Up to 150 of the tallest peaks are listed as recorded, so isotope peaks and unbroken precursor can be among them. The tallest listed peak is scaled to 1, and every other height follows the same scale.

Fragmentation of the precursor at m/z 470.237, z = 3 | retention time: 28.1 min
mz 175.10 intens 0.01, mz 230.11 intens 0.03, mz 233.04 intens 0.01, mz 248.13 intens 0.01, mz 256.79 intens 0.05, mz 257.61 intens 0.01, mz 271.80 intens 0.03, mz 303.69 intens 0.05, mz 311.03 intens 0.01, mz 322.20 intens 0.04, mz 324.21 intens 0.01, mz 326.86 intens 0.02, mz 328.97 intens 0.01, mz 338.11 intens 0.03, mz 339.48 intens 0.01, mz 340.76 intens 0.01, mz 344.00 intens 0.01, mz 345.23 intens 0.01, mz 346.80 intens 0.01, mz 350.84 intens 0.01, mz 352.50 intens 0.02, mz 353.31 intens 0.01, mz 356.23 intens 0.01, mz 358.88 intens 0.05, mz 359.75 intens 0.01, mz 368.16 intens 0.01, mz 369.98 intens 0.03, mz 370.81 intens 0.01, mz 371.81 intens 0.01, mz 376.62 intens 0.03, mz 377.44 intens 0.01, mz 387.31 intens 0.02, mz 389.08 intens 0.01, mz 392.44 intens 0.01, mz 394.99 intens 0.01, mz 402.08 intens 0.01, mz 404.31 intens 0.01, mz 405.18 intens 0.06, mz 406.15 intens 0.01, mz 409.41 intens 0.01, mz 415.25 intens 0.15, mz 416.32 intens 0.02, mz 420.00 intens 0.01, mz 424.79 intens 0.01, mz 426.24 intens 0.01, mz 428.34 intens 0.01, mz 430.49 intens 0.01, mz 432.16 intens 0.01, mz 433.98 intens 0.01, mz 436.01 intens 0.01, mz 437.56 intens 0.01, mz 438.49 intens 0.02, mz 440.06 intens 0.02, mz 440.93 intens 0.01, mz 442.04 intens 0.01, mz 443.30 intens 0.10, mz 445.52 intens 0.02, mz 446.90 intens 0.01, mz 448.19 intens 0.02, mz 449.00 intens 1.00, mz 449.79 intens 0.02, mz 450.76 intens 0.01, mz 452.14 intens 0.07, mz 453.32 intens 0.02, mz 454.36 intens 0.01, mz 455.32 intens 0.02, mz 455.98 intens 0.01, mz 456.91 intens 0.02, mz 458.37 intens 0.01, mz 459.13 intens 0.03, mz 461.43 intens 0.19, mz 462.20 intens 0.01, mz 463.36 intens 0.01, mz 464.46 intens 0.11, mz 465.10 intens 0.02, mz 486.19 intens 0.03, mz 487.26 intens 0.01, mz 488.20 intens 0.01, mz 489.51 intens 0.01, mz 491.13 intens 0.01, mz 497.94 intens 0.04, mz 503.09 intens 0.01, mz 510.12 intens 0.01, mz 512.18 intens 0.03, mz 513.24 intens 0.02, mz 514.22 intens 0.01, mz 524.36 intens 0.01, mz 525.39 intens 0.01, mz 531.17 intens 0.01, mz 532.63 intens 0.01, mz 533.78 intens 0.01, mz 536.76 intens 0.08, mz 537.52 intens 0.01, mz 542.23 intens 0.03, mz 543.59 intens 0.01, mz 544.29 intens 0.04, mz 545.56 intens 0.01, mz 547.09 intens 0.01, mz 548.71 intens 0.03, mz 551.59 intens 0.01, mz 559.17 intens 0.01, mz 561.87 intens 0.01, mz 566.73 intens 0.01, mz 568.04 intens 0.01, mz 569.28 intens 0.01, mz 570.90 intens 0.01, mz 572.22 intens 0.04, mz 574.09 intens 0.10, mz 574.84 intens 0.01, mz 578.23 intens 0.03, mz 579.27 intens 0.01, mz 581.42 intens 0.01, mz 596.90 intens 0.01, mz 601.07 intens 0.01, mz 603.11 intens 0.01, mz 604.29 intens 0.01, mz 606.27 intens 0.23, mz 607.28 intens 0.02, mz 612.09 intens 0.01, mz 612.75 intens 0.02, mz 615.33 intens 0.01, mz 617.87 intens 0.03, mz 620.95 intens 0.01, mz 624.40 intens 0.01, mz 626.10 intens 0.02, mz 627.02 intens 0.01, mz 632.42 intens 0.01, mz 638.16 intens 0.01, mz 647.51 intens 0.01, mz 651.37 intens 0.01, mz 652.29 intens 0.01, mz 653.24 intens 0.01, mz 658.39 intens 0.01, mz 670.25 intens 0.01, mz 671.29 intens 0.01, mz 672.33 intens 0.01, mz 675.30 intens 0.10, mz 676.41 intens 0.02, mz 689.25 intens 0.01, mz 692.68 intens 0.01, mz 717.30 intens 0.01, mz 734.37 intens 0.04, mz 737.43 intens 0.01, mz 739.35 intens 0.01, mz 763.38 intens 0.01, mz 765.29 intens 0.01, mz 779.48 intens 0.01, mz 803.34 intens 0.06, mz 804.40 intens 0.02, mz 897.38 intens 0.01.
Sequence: [+229.1629]-NAPYQHM[+15.9949]FR [99%]
Modified residues: a TMT 6/10/11-plex tag on the N-terminus and oxidation on M7; Monoisotopic mass: 1407.6920 Da; Cleavages seen: 6 of 8; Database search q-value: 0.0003; From protein: Inositol 1,4,5-trisphosphate-gated calcium channel ITPR3 (ITPR3, Q14573); Observed mass: 1407.689 Da; Order taken from the database: N1-A2, H6-M7
What each peak is: 303.69 y4^2, 322.20 y2, 415.25 b2, 416.32 b2 13C, 449.00 y6^2, 464.46 prec-H2O^3, 497.94 y7^2, 544.29 b7^2, 606.27 y4, 607.28 y4 13C, 617.87 b8^2, 675.30 b4, 676.41 b4 13C, 734.37 y5, 803.34 b5, 804.40 b5 13C

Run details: Sample: Homo sapiens. Recorded for this sample: fraction: 18. Cleavage enzyme: trypsin. The instrument in this experiment was Orbitrap Fusion Lumos; ions were fragmented by CID. Fragment tolerance: 0.5 m/z.